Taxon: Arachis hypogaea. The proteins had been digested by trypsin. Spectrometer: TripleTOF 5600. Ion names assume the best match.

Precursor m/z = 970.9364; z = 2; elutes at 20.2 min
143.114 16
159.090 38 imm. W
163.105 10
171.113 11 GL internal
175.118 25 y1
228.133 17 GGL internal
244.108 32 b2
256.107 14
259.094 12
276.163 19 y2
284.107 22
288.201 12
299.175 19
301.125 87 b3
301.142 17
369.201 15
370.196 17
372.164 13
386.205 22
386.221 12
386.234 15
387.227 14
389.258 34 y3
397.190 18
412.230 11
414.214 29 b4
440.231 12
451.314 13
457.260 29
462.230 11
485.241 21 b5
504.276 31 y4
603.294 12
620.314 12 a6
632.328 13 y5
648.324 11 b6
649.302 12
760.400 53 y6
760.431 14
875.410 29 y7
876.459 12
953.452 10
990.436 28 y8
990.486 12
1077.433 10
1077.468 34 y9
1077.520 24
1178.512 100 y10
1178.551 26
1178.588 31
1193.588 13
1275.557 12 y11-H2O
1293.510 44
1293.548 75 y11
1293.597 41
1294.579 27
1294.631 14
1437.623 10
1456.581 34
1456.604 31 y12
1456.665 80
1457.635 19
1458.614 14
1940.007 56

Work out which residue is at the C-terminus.
Residue: arginine (R).

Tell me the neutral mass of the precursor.
With 1.00728 as the proton mass, (m/z − 1.00728) × 2 = 1939.858 Da.

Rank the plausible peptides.
WGGLAYDTSDDQQDITR - 99%

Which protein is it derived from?
Ribulose bisphosphate carboxylase/oxygenase activase, chloroplastic (Ahy_B02g060813, A0A445AJL0), residues 63 to 79.

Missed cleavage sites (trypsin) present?
None were missed.